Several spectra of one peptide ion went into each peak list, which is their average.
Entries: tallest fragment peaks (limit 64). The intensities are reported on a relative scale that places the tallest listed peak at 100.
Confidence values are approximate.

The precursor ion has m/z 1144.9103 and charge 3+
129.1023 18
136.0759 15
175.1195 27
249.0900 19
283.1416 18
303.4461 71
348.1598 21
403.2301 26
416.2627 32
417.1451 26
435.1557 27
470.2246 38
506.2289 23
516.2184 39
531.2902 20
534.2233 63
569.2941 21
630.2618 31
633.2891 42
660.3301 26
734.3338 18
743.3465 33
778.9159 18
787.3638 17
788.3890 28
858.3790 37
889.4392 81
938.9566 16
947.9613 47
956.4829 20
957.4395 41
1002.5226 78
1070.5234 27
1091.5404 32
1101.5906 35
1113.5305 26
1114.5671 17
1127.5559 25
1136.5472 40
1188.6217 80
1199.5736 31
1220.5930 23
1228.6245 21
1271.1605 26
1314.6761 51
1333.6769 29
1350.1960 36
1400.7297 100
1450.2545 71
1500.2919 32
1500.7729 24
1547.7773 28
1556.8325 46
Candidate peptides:
#1 GETM[+15.9949]VVTASSVEQNLKDAPASISVITQEDLQR | confident, 99%
Monoisotopic mass: 3431.7090 Da
Share of listed intensity explained: 61%
Organism: Escherichia coli
Order not fixed by the main ion series: G1-M4, S10-A18, P19-I22, L30-Q31
Labelled peaks:
175.1195 → y1 +R
416.2627 → y3 +LQ
531.2902 → y4 +D
660.3301 → y5 +E
788.3890 → y6 +Q
889.4392 → y7 +T
1002.5226 → y8 +I
1101.5906 → y9 +V
1188.6217 → y10 +S
1556.8325 → y14
778.9159 → y14 2+
1271.1605 → y23 2+
1314.6761 → y24 2+ +S
1350.1960 → y25 2+ +A
1400.7297 → y26 2+ +T
1450.2545 → y27 2+ +V
435.1557 → b4
534.2233 → b5 +V
633.2891 → b6 +V
734.3338 → b7 +T
938.9566 → b18 2+
417.1451 → b4-H2O
470.2246 → b5-CH4SO
516.2184 → b5-H2O
569.2941 → b6-CH4SO
787.3638 → b8-H2O
506.2289 → a5
249.0900 → internal TM[+15.9949]
348.1598 → internal TM[+15.9949]V

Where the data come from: Species: Escherichia coli. MS/MS fragmentation: HCD.